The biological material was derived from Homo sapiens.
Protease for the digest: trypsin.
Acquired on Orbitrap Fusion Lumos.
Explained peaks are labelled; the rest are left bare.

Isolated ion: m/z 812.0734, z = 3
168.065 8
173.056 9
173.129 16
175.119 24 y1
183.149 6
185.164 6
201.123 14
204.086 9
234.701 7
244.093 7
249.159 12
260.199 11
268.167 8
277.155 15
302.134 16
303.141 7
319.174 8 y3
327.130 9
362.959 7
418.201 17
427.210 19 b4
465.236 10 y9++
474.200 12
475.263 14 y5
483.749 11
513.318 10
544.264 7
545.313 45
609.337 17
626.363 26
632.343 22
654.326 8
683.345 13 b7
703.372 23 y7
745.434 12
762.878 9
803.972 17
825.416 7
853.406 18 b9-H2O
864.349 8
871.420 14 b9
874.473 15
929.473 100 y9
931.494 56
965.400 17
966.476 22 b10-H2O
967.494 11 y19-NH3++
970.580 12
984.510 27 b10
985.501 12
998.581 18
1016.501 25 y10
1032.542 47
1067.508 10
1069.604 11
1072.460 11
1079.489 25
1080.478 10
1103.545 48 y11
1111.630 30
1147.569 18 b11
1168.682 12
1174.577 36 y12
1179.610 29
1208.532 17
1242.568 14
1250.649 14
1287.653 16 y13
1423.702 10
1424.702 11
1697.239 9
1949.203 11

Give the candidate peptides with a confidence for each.
1. TPVEGAQTSIYLASSPEVEGVSGR | 0.98

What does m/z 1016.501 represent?
Ion y10 is the peak at m/z 1016.501: the last 10 residues (SPEVEGVSGR), charge 1+.

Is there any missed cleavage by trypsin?
No missed sites.

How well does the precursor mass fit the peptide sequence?
That is an error of -1.6 ppm, since the calculated m/z is 812.0747.